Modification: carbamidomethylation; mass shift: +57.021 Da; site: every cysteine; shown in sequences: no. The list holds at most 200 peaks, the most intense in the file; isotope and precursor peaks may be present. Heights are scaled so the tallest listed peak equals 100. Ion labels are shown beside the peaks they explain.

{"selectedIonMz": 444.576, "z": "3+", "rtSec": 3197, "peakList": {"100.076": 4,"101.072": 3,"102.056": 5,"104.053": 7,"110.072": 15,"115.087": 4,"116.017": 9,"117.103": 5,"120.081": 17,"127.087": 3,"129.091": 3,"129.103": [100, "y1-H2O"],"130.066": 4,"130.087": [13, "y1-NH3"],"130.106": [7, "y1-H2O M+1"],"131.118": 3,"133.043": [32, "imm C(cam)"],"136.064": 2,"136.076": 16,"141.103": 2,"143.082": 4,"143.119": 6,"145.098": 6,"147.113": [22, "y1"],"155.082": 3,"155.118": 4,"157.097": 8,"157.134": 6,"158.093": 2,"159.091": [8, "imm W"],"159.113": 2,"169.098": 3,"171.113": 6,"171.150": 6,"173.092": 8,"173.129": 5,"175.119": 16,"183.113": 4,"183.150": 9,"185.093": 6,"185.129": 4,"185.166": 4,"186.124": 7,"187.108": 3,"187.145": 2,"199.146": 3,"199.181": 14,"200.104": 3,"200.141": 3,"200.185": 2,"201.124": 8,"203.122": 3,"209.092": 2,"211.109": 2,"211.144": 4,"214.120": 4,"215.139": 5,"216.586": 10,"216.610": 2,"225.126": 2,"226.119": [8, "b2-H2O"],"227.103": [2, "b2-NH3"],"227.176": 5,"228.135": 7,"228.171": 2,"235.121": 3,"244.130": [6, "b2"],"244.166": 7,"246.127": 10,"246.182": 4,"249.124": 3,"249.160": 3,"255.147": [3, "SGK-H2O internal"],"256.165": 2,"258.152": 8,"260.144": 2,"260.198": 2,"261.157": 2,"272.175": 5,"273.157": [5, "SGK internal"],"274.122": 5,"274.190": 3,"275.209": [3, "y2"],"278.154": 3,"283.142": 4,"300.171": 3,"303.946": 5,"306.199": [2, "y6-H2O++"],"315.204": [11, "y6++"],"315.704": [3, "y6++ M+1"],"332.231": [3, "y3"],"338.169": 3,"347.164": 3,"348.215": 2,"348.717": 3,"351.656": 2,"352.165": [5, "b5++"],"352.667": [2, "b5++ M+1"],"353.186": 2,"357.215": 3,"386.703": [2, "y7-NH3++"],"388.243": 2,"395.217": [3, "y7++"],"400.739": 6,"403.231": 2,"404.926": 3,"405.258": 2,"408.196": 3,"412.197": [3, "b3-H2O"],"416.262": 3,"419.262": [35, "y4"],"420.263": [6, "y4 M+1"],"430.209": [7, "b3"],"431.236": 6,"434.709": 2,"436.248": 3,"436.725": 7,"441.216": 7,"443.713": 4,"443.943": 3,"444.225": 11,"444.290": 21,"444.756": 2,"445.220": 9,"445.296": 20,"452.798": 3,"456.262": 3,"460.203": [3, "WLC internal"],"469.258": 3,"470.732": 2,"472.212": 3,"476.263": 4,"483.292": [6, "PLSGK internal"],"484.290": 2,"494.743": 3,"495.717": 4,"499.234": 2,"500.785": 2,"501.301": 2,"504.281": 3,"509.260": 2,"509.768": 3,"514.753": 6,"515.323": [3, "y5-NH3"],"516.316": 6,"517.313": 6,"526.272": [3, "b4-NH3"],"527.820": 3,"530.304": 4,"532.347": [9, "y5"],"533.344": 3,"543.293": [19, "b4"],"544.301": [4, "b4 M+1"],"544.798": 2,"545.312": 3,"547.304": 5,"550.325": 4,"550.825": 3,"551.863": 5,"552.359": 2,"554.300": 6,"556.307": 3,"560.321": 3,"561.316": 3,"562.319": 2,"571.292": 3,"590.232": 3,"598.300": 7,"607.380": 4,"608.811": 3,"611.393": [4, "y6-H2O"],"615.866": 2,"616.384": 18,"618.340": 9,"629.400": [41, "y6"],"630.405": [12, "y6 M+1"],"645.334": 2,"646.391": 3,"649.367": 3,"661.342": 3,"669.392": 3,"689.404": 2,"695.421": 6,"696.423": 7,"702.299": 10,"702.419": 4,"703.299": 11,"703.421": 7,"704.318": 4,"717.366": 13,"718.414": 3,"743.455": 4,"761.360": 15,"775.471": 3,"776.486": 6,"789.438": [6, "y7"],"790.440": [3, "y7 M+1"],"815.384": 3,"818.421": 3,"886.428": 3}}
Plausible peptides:
1. DKWLCPLSGKK (99%)
Modified residues: only the fixed ones | Formula: C60H98N16O16S | Calculated mass: 1330.7067 Da | Cleavages seen: 9 of 10 | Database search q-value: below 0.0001 | Protein: Serrate RNA effector molecule homolog (Srrt, Q99MR6) | Position in protein: 710-720 | Species: Mus musculus | Neutral mass: 1330.706 Da | Order taken from the database: D1-K2

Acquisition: The sample analysed here came from Mus musculus. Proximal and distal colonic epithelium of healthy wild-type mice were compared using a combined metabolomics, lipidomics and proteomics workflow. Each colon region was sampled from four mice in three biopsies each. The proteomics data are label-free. Sample conditions: genotype: wild type; health: healthy. Peptides were produced with trypsin as the protease. Acquired on Q Exactive HF-X with HCD.